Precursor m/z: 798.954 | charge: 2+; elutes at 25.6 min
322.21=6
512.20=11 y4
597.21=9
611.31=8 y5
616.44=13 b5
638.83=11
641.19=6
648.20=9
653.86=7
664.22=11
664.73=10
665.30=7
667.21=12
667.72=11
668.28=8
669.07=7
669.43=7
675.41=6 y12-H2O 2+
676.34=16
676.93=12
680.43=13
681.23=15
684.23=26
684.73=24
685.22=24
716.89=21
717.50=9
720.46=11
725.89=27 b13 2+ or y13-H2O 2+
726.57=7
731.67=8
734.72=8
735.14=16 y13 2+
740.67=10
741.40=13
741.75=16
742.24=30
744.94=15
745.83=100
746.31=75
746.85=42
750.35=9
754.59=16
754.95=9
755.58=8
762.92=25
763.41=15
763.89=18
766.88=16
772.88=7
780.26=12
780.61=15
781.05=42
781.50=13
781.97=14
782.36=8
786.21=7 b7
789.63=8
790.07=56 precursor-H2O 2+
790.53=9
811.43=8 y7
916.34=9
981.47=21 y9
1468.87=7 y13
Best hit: KTEEKGITVVHEVK [near certain, 99%]
PTMs: none | Molecular formula: C70H121N19O23 | Cleavages seen: 5 of 13 | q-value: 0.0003 | Order taken from the database: T2-K5, G6-I7, T8-V9, H11-K14

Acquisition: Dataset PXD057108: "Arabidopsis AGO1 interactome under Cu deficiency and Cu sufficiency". Derived from Arabidopsis thaliana. Sample conditions: strain: Col-0; material: seedlings; time: 12 days growth; extract: Strep-Tactin affinity purification of TST-AGO1 complexes. Proteolysis was carried out with trypsin. The peptide ions were fragmented by CID; the mass spectrometer was Orbitrap Fusion. Fragments were measured at unit resolution, so match them within 0.5 m/z.